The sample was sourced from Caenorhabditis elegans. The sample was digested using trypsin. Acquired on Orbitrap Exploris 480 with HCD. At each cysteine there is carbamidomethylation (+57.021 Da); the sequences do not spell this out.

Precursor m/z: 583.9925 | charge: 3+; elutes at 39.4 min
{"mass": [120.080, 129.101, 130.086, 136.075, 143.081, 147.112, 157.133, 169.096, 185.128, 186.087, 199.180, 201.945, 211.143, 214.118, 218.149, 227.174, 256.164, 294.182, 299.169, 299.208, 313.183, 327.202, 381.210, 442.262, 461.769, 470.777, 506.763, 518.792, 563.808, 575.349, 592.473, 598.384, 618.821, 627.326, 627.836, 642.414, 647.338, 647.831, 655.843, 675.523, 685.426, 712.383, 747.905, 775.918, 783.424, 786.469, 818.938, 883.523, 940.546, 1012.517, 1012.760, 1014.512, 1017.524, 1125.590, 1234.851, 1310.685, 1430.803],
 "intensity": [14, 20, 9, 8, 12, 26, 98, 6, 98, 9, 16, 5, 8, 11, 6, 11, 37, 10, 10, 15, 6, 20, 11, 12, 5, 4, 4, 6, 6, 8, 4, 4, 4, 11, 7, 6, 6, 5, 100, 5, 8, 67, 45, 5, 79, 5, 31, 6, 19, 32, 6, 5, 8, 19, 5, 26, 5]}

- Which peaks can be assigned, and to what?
  120.080 -> immonium F | 129.101 -> y1-H2O+ | 130.086 -> y1-NH3+ | 136.075 -> immonium Y | 143.081 -> internal AA | 147.112 -> y1+ | 157.133 -> a2+ | 169.096 -> internal PA | 185.128 -> b2+ | 186.087 -> internal GQ | 214.118 -> internal AAA | 256.164 -> b3+ | 294.182 -> y2+ | 299.169 -> internal IGQ | 299.208 -> a4+ | 313.183 -> internal AAIG | 327.202 -> b4+ | 381.210 -> y3+ | 506.763 -> y9++ | 618.821 -> y11-NH3++ | 627.326 -> y11++ | 647.338 -> y12-NH3++ | 655.843 -> y12++ | 712.383 -> y13++ | 747.905 -> y14++ | 783.424 -> y15++ | 818.938 -> y16++ | 1012.517 -> y9+ | 1125.590 -> y10+ | 1310.685 -> y12+

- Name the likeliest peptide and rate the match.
  LAAAIGQIGSRPAYSFK [almost certain, 99%]

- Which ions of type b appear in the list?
  b2, b3 and b4.

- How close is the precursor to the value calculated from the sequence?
  That is an error of -1.0 ppm, since the calculated m/z is 583.9931.